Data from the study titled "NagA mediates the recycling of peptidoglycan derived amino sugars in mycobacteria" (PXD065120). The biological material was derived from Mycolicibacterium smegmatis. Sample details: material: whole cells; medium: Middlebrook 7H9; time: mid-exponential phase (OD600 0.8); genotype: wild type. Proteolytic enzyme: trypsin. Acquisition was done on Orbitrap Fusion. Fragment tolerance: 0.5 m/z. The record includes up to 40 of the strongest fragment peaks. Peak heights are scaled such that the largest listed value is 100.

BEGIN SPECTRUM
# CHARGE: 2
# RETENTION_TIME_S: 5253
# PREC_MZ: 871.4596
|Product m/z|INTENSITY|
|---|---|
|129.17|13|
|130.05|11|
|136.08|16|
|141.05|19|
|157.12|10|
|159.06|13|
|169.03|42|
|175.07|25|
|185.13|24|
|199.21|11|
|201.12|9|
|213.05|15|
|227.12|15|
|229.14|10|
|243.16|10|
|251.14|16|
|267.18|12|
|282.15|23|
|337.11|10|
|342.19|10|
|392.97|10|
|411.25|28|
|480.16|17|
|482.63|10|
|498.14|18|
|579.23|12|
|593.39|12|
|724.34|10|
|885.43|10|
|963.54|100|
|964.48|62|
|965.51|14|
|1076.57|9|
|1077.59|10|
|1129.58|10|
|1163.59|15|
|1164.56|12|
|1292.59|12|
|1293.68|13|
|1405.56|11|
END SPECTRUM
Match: PAPALESIPASFAESVR
Confidence: very likely, 90%
PTMs: none; Formula: C78H124N20O25; Error: -0.0 ppm; Cleavages seen: 7 of 16; Neutral mass: 1740.905 Da; Order not shown by the fragments: P1-A2, P3-A4, P9-V16
Labelled peaks: 963.54 -> y9; 964.48 -> y9 isotope; 169.03 -> b2; 175.07 -> y1; 141.05 -> a2; 1163.59 -> y11; 1292.59 -> y12; 579.23 -> b6; 1164.56 -> y11 isotope; 1405.56 -> y13; 337.11 -> b4; 157.12 -> y1-H2O; 1076.57 -> y10